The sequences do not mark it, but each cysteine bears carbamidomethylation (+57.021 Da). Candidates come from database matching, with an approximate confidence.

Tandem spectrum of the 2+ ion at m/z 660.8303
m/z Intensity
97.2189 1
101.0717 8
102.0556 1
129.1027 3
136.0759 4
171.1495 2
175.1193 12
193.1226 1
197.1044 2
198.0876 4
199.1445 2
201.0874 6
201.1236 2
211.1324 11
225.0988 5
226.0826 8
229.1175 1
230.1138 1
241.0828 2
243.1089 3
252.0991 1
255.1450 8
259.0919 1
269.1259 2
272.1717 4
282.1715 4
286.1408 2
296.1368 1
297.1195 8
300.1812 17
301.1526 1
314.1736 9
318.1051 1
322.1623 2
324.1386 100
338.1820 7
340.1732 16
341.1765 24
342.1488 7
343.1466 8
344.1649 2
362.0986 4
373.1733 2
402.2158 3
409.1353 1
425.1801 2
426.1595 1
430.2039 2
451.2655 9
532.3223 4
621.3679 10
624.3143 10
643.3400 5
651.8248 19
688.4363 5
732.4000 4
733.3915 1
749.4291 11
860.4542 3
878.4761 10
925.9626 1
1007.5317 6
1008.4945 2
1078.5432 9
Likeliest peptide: QNAEEQGILYR
Assignment confidence: 99%
Close rivals: n/a
Calculated mass: 1319.6470 Da; Matched intensity: 33%; Backbone bonds with an ion: 8 of 10; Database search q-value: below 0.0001; Protein match: Efflux transporter, outer membrane efflux protein (MXAN_3905, Q1D5I8); Order taken from the database: Q1-N2, G7-I8
Interpreted peaks: 101.0717 = a1, 102.0556 = immonium E, 136.0759 = immonium Y, 175.1193 = y1, 225.0988 = b2-H2O, 226.0826 = b2-NH3, 243.1089 = b2, 296.1368 = b3-H2O, 297.1195 = b3-NH3, 338.1820 = y2, 425.1801 = b4-H2O, 426.1595 = b4-NH3, 451.2655 = y3, 621.3679 = y5, 651.8248 = precursor-H2O++, 732.4000 = y6-NH3, 749.4291 = y6, 860.4542 = y7-H2O, 878.4761 = y7, 1007.5317 = y8, 1078.5432 = y9

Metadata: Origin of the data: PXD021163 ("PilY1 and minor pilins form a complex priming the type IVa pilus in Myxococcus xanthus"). Organism of origin: Myxococcus xanthus DK 1622. Enzyme used for proteolysis: trypsin. Data acquired on Q Exactive.